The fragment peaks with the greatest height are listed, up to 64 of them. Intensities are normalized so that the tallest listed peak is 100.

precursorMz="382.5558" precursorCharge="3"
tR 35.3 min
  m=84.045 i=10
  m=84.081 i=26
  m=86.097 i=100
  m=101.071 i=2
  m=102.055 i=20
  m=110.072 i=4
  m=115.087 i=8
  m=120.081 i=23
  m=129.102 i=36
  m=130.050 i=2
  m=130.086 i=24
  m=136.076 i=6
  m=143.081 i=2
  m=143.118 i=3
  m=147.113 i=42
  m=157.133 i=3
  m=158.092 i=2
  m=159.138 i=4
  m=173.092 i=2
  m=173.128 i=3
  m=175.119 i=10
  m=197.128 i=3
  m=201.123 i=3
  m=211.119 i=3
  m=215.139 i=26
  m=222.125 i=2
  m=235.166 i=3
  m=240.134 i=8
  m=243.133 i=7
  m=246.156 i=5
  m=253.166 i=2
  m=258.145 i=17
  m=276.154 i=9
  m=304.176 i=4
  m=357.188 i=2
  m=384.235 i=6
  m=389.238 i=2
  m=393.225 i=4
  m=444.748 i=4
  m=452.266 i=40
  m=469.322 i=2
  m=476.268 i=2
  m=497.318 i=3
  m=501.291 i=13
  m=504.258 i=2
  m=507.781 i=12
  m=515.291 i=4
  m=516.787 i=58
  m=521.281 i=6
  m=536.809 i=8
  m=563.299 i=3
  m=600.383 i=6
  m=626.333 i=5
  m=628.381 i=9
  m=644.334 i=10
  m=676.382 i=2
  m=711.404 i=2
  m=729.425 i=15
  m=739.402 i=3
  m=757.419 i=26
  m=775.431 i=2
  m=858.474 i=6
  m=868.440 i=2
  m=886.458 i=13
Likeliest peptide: LEARLSSLEK [0.99]
Modifications: none
Calculated mass: 1144.6452 Da
Mass error: +0.3 ppm
From protein: Elongation factor 1-delta (Eef1d, P57776)
Position in protein: 108-117
Stretches of unproven order: A3-R4
Peak assignments: 84.045 [imm. E-18], 84.081 [imm. K-17], 86.097 [imm. L/I], 102.055 [imm. E], 129.102 [y1-18], 130.086 [y1-17], 147.113 [y1], 173.128 [int(LS-28)], 201.123 [int(LS)], 215.139 [a2], 243.133 [b2], 258.145 [y2-18], 276.154 [y2], 357.188 [int(EAR)], 389.238 [y3], 452.266 [y8^2], 476.268 [y4], 507.781 [y9-18^2], 516.787 [y9^2], 563.299 [y5], 676.382 [y6], 729.425 [a7], 739.402 [b7-18], 757.419 [b7]

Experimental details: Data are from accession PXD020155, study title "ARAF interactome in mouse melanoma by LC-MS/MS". Material from Mus musculus was analysed. Conditions of this sample: strain: NRAS-mutated mouse melanoma cells; material: cultured melanoma cells; medium: HAM F-12 with 10% fetal bovine serum; extract: anti-ARAF immunoprecipitation, on-bead tryptic digest. Proteins were digested with trypsin. Acquisition details: instrument Q Exactive HF-X, fragmentation HCD.